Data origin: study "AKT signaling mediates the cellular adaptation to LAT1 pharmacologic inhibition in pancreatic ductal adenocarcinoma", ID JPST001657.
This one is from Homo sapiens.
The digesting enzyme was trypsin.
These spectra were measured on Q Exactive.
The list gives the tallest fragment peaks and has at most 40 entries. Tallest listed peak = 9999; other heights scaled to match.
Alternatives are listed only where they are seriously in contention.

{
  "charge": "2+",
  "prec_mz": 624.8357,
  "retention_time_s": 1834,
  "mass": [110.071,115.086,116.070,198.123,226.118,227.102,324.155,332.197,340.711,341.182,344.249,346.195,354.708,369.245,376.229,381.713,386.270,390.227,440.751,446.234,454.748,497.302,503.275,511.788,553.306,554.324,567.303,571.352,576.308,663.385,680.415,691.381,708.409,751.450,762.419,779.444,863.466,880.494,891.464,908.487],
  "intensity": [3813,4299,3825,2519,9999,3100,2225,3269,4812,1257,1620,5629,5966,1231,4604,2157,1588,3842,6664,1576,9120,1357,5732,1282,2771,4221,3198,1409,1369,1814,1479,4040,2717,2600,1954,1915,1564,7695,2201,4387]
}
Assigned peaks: 116.07 y1 +P, 341.18 y3 +PQ, 386.27 b1 +(tmt)-R, 571.35 b3 +QG, 708.41 b4 +H, 354.71 b4^2+, 779.44 b5 +A, 390.23 b5^2+, 908.49 b6 +E, 454.75 b6^2+, 503.28 b7^2+ +P, 567.30 b8^2+ +Q, 226.12 y2-H2O, 227.10 y2-NH3, 324.16 y3-NH3, 497.30 b2-NH3, 554.32 b3-NH3, 691.38 b4-NH3, 346.20 b4-NH3^2+, 762.42 b5-NH3, 381.71 b5-NH3^2+, 891.46 b6-NH3, 446.23 b6-NH3^2+, 680.42 a4, 751.45 a5, 880.49 a6, 110.07 immonium H
First choice: (tmt)-RQGHAEPQP
ID confidence: 99%
Monoisotopic mass: 1247.6574 Da; Precursor error: -0.4 ppm; Bond coverage: 7 of 8; Protein match: Cytosolic acyl coenzyme A thioester hydrolase (ACOT7, O00154); Protein positions: 372-380; Species: Homo sapiens; Precursor neutral mass: 1247.657 Da; Residues whose order the peaks leave open: Q2-G3